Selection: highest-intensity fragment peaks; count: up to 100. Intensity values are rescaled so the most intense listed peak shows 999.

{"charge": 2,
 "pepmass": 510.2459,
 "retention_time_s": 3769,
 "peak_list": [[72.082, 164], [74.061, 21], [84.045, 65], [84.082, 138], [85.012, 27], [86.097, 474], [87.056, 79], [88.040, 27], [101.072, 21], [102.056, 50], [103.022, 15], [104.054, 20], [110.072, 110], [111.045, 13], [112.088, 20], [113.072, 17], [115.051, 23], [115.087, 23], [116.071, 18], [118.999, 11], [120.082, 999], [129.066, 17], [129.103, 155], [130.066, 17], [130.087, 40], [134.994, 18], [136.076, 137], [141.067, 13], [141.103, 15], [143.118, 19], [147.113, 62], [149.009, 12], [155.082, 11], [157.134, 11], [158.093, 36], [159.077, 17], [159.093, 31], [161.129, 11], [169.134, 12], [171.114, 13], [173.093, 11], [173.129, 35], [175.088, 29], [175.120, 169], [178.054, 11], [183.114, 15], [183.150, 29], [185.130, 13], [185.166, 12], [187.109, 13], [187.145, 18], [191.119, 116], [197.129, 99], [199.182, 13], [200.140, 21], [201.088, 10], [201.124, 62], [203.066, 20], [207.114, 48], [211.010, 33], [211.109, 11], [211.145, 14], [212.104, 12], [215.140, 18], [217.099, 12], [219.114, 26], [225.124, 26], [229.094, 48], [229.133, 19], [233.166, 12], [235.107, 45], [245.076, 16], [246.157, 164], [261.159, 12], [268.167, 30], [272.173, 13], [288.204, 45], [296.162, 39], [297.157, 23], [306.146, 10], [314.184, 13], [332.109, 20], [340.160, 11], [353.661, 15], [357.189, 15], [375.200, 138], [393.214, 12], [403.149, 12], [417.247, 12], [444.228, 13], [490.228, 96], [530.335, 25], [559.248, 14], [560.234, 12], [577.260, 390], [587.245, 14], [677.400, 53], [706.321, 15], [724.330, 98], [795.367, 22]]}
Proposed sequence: [Gln->pyro-Glu]-QLAFSDEAR, 99%
Chemical formula: C44H66N12O16 | Theoretical neutral mass: 1018.4720 Da | Precursor mass error: +5.2 ppm | Explained intensity: 64% | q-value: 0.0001 | Neutral mass: 1018.477 Da | Order taken from the database: Q1-L2
What each peak is: a1 at 84.05; imm L/I at 86.10; imm D at 88.04; imm Q at 101.07; imm E at 102.06; imm R-NH3 at 112.09; imm F at 120.08; LA-CO internal at 157.13; y1-NH3 at 158.09; EA-CO internal at 173.09; y1 at 175.12; LA internal at 185.13; AF-CO internal at 191.12; a2 at 197.13; EA internal at 201.09; SD internal at 203.07; b2-H2O at 207.11; FS-H2O internal at 217.10; AF internal at 219.11; b2 at 225.12; y2-NH3 at 229.13; FS internal at 235.11; DE internal at 245.08; y2 at 246.16; a3 at 268.17; b3 at 296.16; AFS internal at 306.15; SDE internal at 332.11; y6-H2O(2+) at 353.66; y3-H2O at 357.19; y3 at 375.20; SDEA internal at 403.15; y4 at 490.23; y5-H2O at 559.25; y5-NH3 at 560.23; y5 at 577.26; y6-H2O at 706.32; y6 at 724.33; y7 at 795.37

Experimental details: Species in the dataset: Candidatus Kuenenia stuttgartensis and Candidatus Brocadia sapporoensis. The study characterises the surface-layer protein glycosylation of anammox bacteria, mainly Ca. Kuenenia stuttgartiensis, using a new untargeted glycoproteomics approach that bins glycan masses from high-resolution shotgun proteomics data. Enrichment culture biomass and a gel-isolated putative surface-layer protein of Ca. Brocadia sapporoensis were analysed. The sample: material: enrichment culture biomass. Enzymatic digestion was performed using trypsin. Instrument: Q Exactive; fragmentation: HCD.